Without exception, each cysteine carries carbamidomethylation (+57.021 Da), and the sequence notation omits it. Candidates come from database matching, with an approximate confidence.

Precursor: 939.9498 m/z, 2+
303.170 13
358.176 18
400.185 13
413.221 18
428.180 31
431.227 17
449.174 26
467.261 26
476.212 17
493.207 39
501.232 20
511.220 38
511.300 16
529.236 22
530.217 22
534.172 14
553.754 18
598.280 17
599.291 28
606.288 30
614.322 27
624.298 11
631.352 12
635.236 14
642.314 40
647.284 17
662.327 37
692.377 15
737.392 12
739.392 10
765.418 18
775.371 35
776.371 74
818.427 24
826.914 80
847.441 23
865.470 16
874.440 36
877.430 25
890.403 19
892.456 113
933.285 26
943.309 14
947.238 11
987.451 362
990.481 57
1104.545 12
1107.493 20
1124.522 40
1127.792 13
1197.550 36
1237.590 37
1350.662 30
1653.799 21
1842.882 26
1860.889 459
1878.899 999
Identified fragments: a_4 at 400.185, b_4 at 428.180, a_5 at 501.232, b_5-H2O at 511.220, b_5 at 529.236, y_11-H2O 2+ at 553.754, a_6 at 614.322, b_6-H2O at 624.298, b_6 at 642.314, b_7-H2O at 737.392, y_8 at 775.371, y_16 2+ at 826.914, b_8-H2O at 874.440, y_9 at 890.403, b_8 at 892.456, y_10 at 987.451, b_10 at 1104.545, y_11-NH3 at 1107.493, y_11 at 1124.522, y_12 at 1237.590, y_13 at 1350.662, precursor at 1878.899
Peptide matches:
1) EPNSTILHPN(+0.98)GGTEQGAR (85%)
2) something unlisted (15%)
Matched intensity: 62%; Bonds covered: 8 of 17; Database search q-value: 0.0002; Source protein: Plasma membrane ascorbate-dependent reductase CYBRD1 (CYBRD1, Q53TN4); Species: Homo sapiens; Neutral mass: 1877.885 Da; Residues whose order the peaks leave open: E1-P2, N3-S4, G11-R18

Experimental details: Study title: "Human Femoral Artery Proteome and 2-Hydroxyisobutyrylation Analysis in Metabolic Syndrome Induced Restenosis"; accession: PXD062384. Sample organism: Homo sapiens. Tissue ground in liquid nitrogen, lysed in Triton X-100 buffer with protease inhibitors, acetone precipitated, trypsin digested, reduced and alkylated, desalted on Strata X SPE; Khib peptide enrichment for the modification analysis; timsTOF Pro LC-MS/MS. The proteins underwent trypsin digestion. Acquisition was done on timsTOF Pro. Fragments with a clear isotope pattern were recalculated as singly charged ions.